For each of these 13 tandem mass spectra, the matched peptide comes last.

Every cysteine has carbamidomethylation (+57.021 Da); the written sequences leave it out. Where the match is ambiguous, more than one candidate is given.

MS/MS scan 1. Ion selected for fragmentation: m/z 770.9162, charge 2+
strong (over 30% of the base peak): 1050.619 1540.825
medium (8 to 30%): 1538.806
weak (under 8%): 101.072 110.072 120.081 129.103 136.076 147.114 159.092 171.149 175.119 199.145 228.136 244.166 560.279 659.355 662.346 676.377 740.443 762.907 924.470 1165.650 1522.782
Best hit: LFDDGPRPQLVQR (0.90)
Modifications: none; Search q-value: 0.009; Observed mass: 1539.818 Da
Ion assignments: 1540.83 [parent]; 1050.62 [y9]; 175.12 [y1]; 1165.65 [y10]; 120.08 [immonium F]; 740.44 [y6]; 101.07 [immonium Q]

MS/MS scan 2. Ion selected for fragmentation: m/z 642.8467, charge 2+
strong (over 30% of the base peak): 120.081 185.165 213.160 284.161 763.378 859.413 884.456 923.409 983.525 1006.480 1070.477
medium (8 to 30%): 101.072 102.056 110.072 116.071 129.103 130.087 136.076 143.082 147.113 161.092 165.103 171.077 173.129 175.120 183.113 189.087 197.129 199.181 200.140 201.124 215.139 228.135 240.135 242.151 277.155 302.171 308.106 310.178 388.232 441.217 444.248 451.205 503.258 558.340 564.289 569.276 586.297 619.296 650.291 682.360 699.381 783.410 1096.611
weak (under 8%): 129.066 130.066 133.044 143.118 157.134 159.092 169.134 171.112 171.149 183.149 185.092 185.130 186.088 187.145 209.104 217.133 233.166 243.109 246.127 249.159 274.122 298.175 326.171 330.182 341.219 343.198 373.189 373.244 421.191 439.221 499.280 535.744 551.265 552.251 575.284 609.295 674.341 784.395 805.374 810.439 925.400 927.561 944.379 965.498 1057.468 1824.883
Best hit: STLVTTLQMYK (0.99)
Modifications: none; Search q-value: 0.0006; Observed mass: 1283.679 Da
Ion assignments: 884.46 [y7]; 284.16 [b3-H2O]; 983.53 [y8]; 189.09 [b2]; 136.08 [immonium Y]; 129.10 [y1-H2O]; 147.11 [y1]; 302.17 [b3]; 441.22 [y3]; 682.36 [y5]; 171.08 [b2-H2O]; 161.09 [a2]; 783.41 [y6]; 569.28 [y4]; 1096.61 [y9]; 310.18 [y2]; 130.09 [y1-NH3]; 101.07 [immonium Q]; 444.25 [int TTLQ]; 373.19 [int LQM]; 552.25 [y4-NH3]; 343.20 [int TLQ]; 551.27 [y4-H2O]

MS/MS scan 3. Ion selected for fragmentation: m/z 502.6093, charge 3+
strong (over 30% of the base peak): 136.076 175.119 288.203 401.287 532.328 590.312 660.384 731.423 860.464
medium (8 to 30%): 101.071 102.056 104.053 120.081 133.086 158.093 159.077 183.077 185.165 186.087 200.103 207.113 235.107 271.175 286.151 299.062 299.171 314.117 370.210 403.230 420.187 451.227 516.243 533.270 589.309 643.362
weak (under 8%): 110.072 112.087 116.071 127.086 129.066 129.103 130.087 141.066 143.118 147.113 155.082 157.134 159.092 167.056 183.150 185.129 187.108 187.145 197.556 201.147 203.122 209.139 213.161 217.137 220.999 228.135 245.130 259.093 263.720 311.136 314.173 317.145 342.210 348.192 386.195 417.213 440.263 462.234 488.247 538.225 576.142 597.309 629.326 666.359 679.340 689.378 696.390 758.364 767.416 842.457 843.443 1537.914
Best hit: YALNALEAQMILR (0.99)
Modifications: none; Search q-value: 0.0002; Observed mass: 1504.806 Da
Ion assignments: 288.20 [y2]; 532.33 [y4]; 175.12 [y1]; 731.42 [y6]; 660.38 [y5]; 136.08 [immonium Y]; 860.46 [y7]; 401.29 [y3]; 104.05 [immonium M]; 102.06 [immonium E]; 643.36 [y5-NH3]; 207.11 [a2]; 271.18 [y2-NH3]; 533.27 [b5]; 299.17 [int ALN]; 200.10 [int AQ]; 235.11 [b2]; 370.21 [int ALNA]; 101.07 [immonium Q]; 158.09 [y1-NH3]; 186.09 [int NA]; 516.24 [b5-NH3]; 185.13 [int AL]; 758.36 [b7-NH3]; 843.44 [y7-NH3]; 245.13 [int MI]; 348.19 [b3]; 228.14 [int LN]; 112.09 [immonium R-NH3]; 842.46 [y7-H2O]; 201.15 [y3++]; 462.23 [b4]; 629.33 [b6-NH3]; 157.13 [int AL-CO]; 314.17 [int ALE]; 217.14 [int MI-CO]

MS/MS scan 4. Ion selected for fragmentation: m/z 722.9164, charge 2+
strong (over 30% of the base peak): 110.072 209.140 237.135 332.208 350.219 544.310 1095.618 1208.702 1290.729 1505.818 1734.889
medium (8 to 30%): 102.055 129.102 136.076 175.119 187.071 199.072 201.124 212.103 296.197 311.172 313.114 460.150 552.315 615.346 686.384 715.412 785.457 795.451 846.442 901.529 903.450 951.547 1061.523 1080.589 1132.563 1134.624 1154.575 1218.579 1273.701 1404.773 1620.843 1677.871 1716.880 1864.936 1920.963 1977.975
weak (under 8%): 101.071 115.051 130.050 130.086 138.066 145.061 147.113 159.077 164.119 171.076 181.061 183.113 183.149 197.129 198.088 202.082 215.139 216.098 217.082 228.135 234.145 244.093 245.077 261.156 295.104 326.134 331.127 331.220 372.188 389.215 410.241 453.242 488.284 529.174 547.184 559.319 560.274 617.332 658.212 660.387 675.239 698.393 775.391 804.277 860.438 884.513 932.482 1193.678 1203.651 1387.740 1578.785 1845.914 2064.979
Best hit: HVLPNVVAAPNVSK (0.99)
Modifications: none; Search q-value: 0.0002; Observed mass: 1443.818 Da
Ion assignments: 332.21 [b3-H2O]; 1095.62 [y11]; 237.14 [b2]; 209.14 [a2]; 544.31 [y5]; 1208.70 [y12]; 110.07 [immonium H]; 350.22 [b3]; 686.38 [y7]; 615.35 [y6]; 212.10 [int PN]; 311.17 [int PNV]; 901.53 [b9]; 552.32 [int PNVVAA]; 785.46 [y8]; 129.10 [y1-H2O]; 234.15 [y2]; 147.11 [y1]; 1193.68 [b12-H2O]; 884.51 [y9]; 130.09 [y1-NH3]; 660.39 [b6]; 410.24 [int PNVV]

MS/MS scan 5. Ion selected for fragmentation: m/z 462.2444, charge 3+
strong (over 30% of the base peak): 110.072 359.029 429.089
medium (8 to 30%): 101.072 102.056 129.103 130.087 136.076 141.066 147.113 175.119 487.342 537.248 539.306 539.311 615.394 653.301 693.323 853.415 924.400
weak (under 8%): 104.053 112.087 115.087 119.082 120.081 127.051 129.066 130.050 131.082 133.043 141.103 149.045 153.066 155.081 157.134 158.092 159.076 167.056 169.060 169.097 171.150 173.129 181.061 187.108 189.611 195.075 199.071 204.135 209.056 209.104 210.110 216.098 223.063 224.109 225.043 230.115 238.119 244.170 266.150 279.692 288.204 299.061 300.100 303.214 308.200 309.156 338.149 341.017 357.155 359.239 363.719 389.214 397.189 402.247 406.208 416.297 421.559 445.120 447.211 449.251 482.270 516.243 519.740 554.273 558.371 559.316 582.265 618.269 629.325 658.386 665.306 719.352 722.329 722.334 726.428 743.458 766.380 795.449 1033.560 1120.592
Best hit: M(ox)SVTTSFGAIARK (0.85)
Modifications: oxidation on M1; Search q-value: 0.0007; Observed mass: 1383.711 Da
Ion assignments: 129.10 [y1-H2O]; 615.39 [y6]; 487.34 [y4]; 147.11 [y1]; 130.09 [y1-NH3]; 104.05 [immonium M]; 558.37 [y5]; 244.17 [y4++]; 112.09 [immonium R-NH3]; 303.21 [y2]; 120.08 [immonium F]; 279.69 [y5++]; 308.20 [y6++]

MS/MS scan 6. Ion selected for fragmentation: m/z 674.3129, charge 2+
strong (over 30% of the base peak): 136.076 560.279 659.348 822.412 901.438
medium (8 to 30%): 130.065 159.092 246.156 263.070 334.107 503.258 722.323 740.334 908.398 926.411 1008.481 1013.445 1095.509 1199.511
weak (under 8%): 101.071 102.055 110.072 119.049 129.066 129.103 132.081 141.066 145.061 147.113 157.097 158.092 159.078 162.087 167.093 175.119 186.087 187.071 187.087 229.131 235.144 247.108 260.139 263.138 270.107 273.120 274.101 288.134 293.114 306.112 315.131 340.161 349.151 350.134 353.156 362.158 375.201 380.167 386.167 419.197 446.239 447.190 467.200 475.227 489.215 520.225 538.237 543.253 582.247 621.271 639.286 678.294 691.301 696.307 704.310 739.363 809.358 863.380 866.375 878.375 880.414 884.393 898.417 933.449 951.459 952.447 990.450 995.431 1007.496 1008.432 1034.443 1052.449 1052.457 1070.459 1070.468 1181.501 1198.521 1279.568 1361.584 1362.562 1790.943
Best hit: M(ox)DAIPITDGDRQ (0.90)
Modifications: oxidation on M1; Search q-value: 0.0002; Observed mass: 1346.611 Da
Ion assignments: 901.44 [y8]; 334.11 [b3]; 263.07 [b2]; 475.23 [y4]; 419.20 [a4]; 447.19 [b4]; 101.07 [immonium Q]; 691.30 [y6]; 270.11 [b3-CH4SO]; 129.07 [y1-H2O]; 306.11 [a3]

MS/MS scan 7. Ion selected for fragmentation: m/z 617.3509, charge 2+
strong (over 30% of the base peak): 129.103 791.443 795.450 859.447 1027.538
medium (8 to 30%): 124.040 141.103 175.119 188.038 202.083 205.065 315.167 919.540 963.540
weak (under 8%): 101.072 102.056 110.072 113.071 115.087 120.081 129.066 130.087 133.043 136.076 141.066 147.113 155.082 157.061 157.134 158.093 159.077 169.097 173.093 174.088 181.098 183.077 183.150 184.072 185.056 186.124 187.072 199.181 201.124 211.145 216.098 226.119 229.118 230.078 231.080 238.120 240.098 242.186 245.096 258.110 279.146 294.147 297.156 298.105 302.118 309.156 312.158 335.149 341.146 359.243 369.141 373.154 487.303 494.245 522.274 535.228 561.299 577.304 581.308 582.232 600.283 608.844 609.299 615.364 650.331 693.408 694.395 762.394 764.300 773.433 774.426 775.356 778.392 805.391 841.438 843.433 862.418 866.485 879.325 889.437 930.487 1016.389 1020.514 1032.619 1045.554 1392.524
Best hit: NSLKPIATAYR (0.99)
Modifications: none; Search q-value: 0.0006; Observed mass: 1232.687 Da
Ion assignments: 791.44 [y7]; 919.54 [y8]; 202.08 [b2]; 175.12 [y1]; 315.17 [b3]; 297.16 [b3-H2O]; 581.31 [y5]; 174.09 [a2]; 694.40 [y6]; 136.08 [immonium Y]; 608.84 [parent-NH3++]; 184.07 [b2-H2O]; 158.09 [y1-NH3]; 1032.62 [y9]; 185.06 [b2-NH3]; 773.43 [y7-H2O]

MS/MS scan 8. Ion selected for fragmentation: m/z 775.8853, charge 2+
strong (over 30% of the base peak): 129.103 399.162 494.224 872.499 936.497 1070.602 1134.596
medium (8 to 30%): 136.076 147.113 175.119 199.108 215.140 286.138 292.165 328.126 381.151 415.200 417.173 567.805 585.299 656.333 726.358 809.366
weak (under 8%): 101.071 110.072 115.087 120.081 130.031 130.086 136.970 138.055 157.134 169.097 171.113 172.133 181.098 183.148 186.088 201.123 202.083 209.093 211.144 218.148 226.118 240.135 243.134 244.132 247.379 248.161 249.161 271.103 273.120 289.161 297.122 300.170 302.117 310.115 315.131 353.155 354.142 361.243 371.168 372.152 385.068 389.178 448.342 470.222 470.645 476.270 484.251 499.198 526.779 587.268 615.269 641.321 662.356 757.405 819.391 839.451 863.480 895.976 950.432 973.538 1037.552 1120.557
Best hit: SGSGGAPTPIGM(ox)YALR (0.90)
Modifications: oxidation on M12; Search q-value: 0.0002; Observed mass: 1549.756 Da
Ion assignments: 1070.60 [y10-CH4SO]; 936.50 [y8]; 1134.60 [y10]; 872.50 [y8-CH4SO]; 399.16 [b6-H2O]; 726.36 [y6]; 415.20 [int PIGM(ox)]; 175.12 [y1]; 136.08 [immonium Y]; 328.13 [b5-H2O]; 417.17 [b6]; 567.81 [y10++]; 226.12 [int GAP]; 1037.55 [y9]; 271.10 [b4-H2O]; 273.12 [int SGGA]; 202.08 [int GSG]; 839.45 [y7]; 615.27 [b8]; 389.18 [a6]; 186.09 [int GGA]

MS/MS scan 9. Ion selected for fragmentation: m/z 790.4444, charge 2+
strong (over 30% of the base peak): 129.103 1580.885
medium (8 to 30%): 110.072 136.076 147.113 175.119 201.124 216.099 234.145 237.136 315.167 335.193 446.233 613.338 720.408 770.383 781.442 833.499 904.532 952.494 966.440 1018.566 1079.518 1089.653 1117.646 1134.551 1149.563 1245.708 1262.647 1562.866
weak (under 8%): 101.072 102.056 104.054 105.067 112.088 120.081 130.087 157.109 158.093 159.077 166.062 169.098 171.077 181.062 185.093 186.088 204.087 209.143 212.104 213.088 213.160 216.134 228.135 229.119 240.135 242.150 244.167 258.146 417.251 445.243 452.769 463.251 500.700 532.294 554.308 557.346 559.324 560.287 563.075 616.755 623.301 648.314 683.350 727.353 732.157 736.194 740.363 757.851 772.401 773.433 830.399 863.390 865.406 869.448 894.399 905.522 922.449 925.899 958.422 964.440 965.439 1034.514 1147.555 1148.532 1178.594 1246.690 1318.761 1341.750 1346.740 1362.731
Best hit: RLTVSYIANVQTSK (0.99)
Modifications: none; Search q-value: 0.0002; Observed mass: 1578.874 Da
Ion assignments: 129.10 [y1-H2O]; 136.08 [immonium Y]; 234.15 [y2]; 1018.57 [b9]; 335.19 [y3]; 833.50 [b7]; 147.11 [y1]; 1117.65 [b10]; 446.23 [y4-NH3]; 1089.65 [a10]; 1245.71 [b11]; 904.53 [b8]; 720.41 [b6]; 781.44 [parent-H2O++]; 559.32 [b10++]; 463.25 [y4]; 130.09 [y1-NH3]; 101.07 [immonium Q]; 216.13 [y2-H2O]; 1318.76 [a12]; 445.24 [y4-H2O]; 1346.74 [b12]; 452.77 [b8++]; 557.35 [b5]; 112.09 [immonium R-NH3]; 417.25 [b7++]

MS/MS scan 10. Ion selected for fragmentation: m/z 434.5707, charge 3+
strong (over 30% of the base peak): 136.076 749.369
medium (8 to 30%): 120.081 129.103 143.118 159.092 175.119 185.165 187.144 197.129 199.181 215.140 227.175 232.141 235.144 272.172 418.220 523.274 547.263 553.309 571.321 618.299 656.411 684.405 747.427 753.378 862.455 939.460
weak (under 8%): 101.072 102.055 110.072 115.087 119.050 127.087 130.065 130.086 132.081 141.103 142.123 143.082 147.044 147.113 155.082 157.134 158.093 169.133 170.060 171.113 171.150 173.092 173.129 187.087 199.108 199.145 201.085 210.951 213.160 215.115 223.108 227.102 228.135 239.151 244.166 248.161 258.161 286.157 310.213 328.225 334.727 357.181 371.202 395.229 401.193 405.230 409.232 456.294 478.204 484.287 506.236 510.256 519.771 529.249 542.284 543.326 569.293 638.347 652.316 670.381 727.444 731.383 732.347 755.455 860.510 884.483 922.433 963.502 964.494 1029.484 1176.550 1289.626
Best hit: VRDISLAEWGR (0.99)
Modifications: none; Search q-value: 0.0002; Observed mass: 1300.690 Da
Ion assignments: 418.22 [y3]; 571.32 [b5]; 547.26 [y4]; 618.30 [y5]; 684.41 [b6]; 553.31 [b5-H2O]; 656.41 [a6]; 159.09 [immonium W]; 175.12 [y1]; 232.14 [y2]; 102.06 [immonium E]; 529.25 [y4-H2O]; 543.33 [a5]; 371.20 [b3]; 484.29 [b4]; 401.19 [y3-NH3]; 158.09 [y1-NH3]; 731.38 [y6]; 215.12 [y2-NH3]; 239.15 [b2-NH3]; 884.48 [b8]; 456.29 [a4]

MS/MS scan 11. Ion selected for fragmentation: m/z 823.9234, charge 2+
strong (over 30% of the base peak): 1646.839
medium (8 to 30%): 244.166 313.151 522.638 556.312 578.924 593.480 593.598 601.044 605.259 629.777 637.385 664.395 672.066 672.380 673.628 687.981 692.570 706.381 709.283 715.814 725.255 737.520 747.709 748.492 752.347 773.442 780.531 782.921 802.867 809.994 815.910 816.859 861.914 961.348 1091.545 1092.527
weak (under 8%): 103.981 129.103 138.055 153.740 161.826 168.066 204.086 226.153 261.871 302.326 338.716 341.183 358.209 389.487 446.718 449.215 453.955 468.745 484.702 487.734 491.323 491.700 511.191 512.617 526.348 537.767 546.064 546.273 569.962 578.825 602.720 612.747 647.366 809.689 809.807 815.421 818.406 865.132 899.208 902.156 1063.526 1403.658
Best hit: (ac)-SYRPHHATVPTNPK (0.90)
Modifications: acetylation on the N-terminus; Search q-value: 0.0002; Observed mass: 1645.832 Da
Ion assignments: 1646.84 [parent]; 556.31 [y5]; 244.17 [y2]; 1091.55 [b9]; 815.42 [parent-NH3++]; 487.73 [b8-H2O++]; 537.77 [b9-NH3++]; 129.10 [y1-H2O]; 546.27 [b4]; 358.21 [y3]; 449.22 [b3]; 341.18 [y3-NH3]

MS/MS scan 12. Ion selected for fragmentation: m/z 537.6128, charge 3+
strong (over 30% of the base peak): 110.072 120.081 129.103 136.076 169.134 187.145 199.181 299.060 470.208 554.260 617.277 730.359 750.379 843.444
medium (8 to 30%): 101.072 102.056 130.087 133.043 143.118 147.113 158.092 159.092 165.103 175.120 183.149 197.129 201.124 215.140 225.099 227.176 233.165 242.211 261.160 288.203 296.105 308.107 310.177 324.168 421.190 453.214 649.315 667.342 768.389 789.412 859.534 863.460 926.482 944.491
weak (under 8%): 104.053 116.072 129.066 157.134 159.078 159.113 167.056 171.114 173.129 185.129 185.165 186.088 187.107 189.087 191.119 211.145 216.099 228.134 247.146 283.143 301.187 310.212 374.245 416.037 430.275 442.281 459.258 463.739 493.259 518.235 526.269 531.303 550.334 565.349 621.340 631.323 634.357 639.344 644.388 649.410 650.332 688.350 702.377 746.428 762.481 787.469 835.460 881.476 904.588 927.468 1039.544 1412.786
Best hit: HSVETITLLFCYK (0.99)
Modifications: only the fixed ones; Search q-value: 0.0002; Observed mass: 1609.817 Da
Ion assignments: 617.28 [y4]; 730.36 [y5]; 120.08 [immonium F]; 750.38 [b7-H2O]; 554.26 [b5]; 136.08 [immonium Y]; 110.07 [immonium H]; 129.10 [y1-H2O]; 470.21 [y3]; 187.15 [int TI-CO]; 843.44 [y6]; 199.18 [int LL-CO]; 147.11 [y1]; 310.18 [y2]; 768.39 [b7]; 215.14 [int TI]; 225.10 [b2]; 944.49 [y7]; 453.21 [b4]; 130.09 [y1-NH3]; 197.13 [int TI-H2O]; 227.18 [int LL]; 421.19 [int LFC]; 233.17 [int LF-CO]; 667.34 [b6]; 261.16 [int LF]; 308.11 [int FC]; 133.04 [immonium C(cam)]; 926.48 [y7-H2O]; 102.06 [immonium E]; 324.17 [b3]; 863.46 [b8-H2O]; 187.11 [int SV]; 374.25 [int LLF]; 927.47 [y7-NH3]; 881.48 [b8]; 639.34 [a6]; 159.11 [int SV-CO]

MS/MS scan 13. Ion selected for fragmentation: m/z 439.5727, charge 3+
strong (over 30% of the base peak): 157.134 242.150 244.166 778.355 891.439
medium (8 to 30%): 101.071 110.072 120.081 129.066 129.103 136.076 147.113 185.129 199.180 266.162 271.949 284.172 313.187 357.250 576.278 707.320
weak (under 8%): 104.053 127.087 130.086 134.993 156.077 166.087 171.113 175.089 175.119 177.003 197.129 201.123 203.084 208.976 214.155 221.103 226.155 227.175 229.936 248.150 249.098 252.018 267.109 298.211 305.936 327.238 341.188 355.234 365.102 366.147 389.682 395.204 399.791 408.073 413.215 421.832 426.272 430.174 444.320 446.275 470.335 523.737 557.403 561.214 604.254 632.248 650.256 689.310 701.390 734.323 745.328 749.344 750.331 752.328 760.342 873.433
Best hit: ALGAIIAMYEHK (0.99)
Modifications: none; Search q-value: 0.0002; Observed mass: 1315.696 Da
Ion assignments: 157.13 [a2]; 778.36 [y6]; 242.15 [b3]; 891.44 [y7]; 284.17 [y2]; 707.32 [y5]; 101.07 [int GA-CO]; 185.13 [b2]; 110.07 [immonium H]; 147.11 [y1]; 576.28 [y4]; 266.16 [y2-H2O]; 129.07 [int GA]; 129.10 [y1-H2O]; 313.19 [b4]; 199.18 [int II-CO]; 136.08 [immonium Y]; 104.05 [immonium M]; 130.09 [y1-NH3]; 267.11 [int EH]; 395.20 [y3-H2O]; 413.22 [y3]; 171.11 [int LG]; 355.23 [int LGAI]; 426.27 [b5]; 430.17 [int YEH]; 249.10 [int EH-H2O]; 214.16 [a3]; 760.34 [y6-H2O]; 227.18 [int II]; 689.31 [y5-H2O]; 873.43 [y7-H2O]; 389.68 [y6++]; 298.21 [int AII]; 175.09 [int AM-CO]; 561.21 [int MYEH]; 366.15 [int AMY]; 203.08 [int AM]

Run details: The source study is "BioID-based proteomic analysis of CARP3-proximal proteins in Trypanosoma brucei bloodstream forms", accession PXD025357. Biological source: Trypanosoma brucei. Proteolysis was carried out with trypsin. Recorded on Q Exactive. Charge deconvolution was applied to those fragments whose charge was readable.